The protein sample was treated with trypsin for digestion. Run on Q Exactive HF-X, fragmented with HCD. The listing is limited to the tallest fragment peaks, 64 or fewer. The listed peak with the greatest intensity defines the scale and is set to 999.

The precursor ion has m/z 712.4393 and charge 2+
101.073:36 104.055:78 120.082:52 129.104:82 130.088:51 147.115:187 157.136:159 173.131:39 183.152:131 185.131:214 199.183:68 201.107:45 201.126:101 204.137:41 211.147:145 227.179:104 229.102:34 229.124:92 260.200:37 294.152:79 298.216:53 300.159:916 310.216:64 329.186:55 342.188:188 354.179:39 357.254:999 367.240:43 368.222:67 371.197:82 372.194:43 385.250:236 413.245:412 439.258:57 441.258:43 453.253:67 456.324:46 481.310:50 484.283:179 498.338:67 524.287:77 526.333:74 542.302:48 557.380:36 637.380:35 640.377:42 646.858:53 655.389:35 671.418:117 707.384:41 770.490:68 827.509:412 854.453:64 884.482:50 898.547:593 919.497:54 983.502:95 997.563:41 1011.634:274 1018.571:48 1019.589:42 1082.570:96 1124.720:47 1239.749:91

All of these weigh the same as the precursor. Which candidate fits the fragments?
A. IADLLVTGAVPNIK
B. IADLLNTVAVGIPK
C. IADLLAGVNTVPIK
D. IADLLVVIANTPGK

Option C: IADLLAGVNTVPIK.

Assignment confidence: 99%
Interpreted peaks: y3 (357.254), b3 (300.159), y9 (898.547), b4 (413.245), y8 (827.509), y10 (1011.634), a4 (385.250), b2 (185.131), y1 (147.115), a2 (157.136), internal PI (211.147), internal PI-CO (183.152), y6 (671.418), internal LL (227.179), internal TV (201.126), y12 (1239.749), y1-H2O (129.104), b5 (526.333), internal LL-CO (199.183), y7 (770.490), a5 (498.338), internal VPI (310.216), internal LLA (298.216), y1-NH3 (130.088), y11 (1124.720), y4 (456.324), internal GVNT (372.194), internal TV-CO (173.131), y2 (260.200)